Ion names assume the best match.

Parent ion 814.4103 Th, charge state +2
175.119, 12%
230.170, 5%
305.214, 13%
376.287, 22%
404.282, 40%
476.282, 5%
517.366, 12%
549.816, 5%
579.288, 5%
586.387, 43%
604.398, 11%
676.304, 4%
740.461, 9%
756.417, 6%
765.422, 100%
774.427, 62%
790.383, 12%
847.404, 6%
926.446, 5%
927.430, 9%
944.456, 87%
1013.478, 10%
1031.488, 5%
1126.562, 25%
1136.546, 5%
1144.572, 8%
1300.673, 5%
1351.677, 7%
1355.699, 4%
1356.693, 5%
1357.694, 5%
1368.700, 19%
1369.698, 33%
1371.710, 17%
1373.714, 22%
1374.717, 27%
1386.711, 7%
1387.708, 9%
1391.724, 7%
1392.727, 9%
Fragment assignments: parent-H3PO4++ 765.422 | y8 944.456 | b3-H3PO4 586.387 | b1 404.282 | y10-H3PO4 1126.562 | a1 376.287 | intact tag 305.214 | y6 790.383 | b2 517.366 | y1 175.119 | y9-H3PO4 1013.478 | b5-H3PO4 740.461 | y8-NH3 927.430 | y7 847.404 | y4 579.288 | y8-H2O 926.446 | y5-NH3 676.304
Sequence: (+304.21)-VIS(+79.97)PGPNFQER, secure, 99%
Mass error: -1.9 ppm
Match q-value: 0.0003
Protein's organism: Mus musculus
Residues whose order the peaks leave open: P6-N7, F8-E10

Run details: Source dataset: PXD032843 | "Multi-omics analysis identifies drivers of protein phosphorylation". Sample: Mus musculus. The proteins had been digested by trypsin. Fragmentation | HCD.